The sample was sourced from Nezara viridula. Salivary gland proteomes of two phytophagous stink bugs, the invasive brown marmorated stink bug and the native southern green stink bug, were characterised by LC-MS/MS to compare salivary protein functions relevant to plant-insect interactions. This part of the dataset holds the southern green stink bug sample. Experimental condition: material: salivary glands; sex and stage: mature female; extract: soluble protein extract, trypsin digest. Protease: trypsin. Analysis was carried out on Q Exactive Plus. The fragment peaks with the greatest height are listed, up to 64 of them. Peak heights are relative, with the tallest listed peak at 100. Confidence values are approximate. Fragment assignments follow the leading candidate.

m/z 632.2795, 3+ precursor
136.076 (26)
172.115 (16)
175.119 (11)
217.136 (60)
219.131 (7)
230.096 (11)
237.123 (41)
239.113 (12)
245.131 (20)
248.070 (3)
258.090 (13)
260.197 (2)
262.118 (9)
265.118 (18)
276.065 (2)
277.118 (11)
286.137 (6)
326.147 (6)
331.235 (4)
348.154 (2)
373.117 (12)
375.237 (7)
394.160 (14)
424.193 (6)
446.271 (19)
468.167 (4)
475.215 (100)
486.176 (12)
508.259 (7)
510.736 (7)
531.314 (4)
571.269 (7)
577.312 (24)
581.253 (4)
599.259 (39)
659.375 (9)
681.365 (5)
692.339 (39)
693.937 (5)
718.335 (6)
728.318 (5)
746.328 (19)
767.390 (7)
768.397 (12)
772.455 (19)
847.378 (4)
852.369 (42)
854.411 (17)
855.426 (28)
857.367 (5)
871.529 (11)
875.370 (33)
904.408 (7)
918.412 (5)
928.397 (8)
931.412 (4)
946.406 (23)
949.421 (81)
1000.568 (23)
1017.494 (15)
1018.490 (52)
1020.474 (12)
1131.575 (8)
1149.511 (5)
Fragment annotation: 175.119 (y1 +R), 375.237 (y3 +SL), 446.271 (y4 +A), 577.312 (y5 +M), 692.339 (y6 +D), 852.369 (y7 +C[Carbamidomethyl]), 949.421 (y8 +P), 475.215 (y8^2+), 510.736 (y9^2+ +A), 1149.511 (y10 +E), 239.113 (b2 +TH), 326.147 (b3 +S), 486.176 (b4 +C[Carbamidomethyl]), 599.259 (b5 +I), 746.328 (b6 +F), 875.370 (b7 +E), 946.406 (b8 +A), 931.412 (y8-H2O), 468.167 (b4-H2O), 581.253 (b5-H2O), 728.318 (b6-H2O), 857.367 (b7-H2O), 928.397 (b8-H2O), 571.269 (a5), 718.335 (a6), 847.378 (a7), 918.412 (a8), 230.096 (internal PC[Carbamidomethyl]-CO), 248.070 (internal SC[Carbamidomethyl]), 258.090 (internal PC[Carbamidomethyl]), 276.065 (internal C[Carbamidomethyl]D), 277.118 (internal FE), 348.154 (internal FEA), 373.117 (internal PC[Carbamidomethyl]D)
What it could be:
1) THSC[Carbamidomethyl]IFEAPC[Carbamidomethyl]DMASLR (0.99)
Formula: C78H123N23O26S3 | Monoisotopic mass: 1893.8172 Da | Precursor mass error: -0.3 ppm | Explained intensity: 56% | Cleavages seen: 13 of 15 | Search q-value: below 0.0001 | From protein: W2 domain-containing protein (NEZAVI_LOCUS350, A0A9P0GZ46) | Residues the ladder does not order: T1-H2, S14-L15